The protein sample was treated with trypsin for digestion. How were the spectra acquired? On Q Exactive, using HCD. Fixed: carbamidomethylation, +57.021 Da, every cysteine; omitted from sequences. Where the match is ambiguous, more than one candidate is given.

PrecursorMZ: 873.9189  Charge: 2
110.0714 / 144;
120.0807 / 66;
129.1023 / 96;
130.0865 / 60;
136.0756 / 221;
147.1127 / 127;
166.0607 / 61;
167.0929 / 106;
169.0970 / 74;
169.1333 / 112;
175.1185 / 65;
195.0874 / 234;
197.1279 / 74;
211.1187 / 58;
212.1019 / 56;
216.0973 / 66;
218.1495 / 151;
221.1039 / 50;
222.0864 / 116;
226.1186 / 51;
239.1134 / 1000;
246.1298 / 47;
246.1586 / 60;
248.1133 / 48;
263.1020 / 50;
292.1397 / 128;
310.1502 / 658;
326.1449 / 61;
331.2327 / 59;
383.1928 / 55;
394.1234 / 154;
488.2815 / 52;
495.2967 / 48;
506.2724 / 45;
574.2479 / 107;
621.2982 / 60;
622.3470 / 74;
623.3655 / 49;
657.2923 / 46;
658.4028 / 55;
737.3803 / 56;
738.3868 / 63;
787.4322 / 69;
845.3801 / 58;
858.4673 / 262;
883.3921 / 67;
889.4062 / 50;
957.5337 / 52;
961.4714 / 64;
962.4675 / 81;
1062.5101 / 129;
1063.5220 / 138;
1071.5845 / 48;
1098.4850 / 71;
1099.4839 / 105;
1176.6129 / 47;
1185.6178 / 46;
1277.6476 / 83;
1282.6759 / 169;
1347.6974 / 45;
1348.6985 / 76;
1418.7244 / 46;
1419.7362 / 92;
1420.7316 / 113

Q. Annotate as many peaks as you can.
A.
- y1+ +R, 175.1185
- y2+ +A, 246.1586
- y4+ +IE, 488.2815
- y7+ +Q[Deamidated]AV, 787.4322
- y8+ +A, 858.4673
- y9+ +V, 957.5337
- y10+ +N, 1071.5845
- y11+ +N, 1185.6178
- y12+ +P, 1282.6759
- b3+ +YDD, 394.1234
- immonium Y, 136.0756

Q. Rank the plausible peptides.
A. YDDAPNNVAQ[Deamidated]AVIEAR, 0.95

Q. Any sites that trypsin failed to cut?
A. No missed sites.